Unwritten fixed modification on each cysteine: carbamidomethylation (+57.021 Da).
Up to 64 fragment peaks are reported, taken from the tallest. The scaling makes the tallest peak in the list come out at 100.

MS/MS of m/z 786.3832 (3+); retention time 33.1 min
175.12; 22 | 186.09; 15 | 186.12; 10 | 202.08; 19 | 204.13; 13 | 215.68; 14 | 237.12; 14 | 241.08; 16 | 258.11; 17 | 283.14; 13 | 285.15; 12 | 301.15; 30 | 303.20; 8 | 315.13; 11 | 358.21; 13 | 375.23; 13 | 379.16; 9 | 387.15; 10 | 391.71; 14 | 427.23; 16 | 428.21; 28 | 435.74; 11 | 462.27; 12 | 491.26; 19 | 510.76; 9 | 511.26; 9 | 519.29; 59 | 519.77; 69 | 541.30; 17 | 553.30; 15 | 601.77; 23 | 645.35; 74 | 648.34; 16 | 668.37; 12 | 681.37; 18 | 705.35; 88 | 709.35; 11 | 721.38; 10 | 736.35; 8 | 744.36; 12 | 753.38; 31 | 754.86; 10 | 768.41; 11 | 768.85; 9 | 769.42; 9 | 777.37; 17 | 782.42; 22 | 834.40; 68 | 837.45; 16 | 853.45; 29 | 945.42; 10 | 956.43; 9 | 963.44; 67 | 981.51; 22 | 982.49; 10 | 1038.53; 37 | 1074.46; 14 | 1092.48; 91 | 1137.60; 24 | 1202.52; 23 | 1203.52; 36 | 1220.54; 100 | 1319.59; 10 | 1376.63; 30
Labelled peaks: 175.12 is y1, 186.09 is internal QG, 202.08 is b2, 258.11 is internal QE, 283.14 is b3-H2O, 285.15 is internal QGV, 301.15 is b3, 358.21 is y3-NH3, 375.23 is y3, 391.71 is b9++, 427.23 is b10++, 462.27 is y4, 491.26 is b11++, 510.76 is b12-H2O++, 511.26 is b12-NH3++, 519.29 is y5, 519.77 is b12++, 601.77 is y11-H2O++, 648.34 is y6, 668.37 is b7, 705.35 is y7, 753.38 is b16-H2O++, 782.42 is b9, 834.40 is y8, 853.45 is b10, 945.42 is y9-H2O, 963.44 is y9, 981.51 is b11, 1038.53 is b12, 1074.46 is y10-H2O, 1092.48 is y10, 1137.60 is b13, 1202.52 is y11-H2O, 1203.52 is y11-NH3, 1220.54 is y11, 1376.63 is y13
Proposed sequence: NSVKPAAGGAQGVQEEEGEGSSLR - 99%
Chemical formula: C95H157N31O39; Explained intensity: 73%; Bond coverage: 17 of 23; Protein match: Atlastin, dynamin-related GTPase (Atlastin, D7FX45); Species: Ectocarpus siliculosus; Observed mass: 2356.128 Da; Stretches of unproven order: N1-S2, K4-A7, S22-L23

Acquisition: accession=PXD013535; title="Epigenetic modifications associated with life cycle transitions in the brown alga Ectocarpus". Sampled organism(s): Ectocarpus siliculosus. The sample: strain: Ec32; material: histones from isolated nuclei; extract: acid-extracted histones, SDS-PAGE gel band, protease digest. Enzymatic digestion was performed using trypsin. Fragmentation: HCD; instrument: Q Exactive HF-X.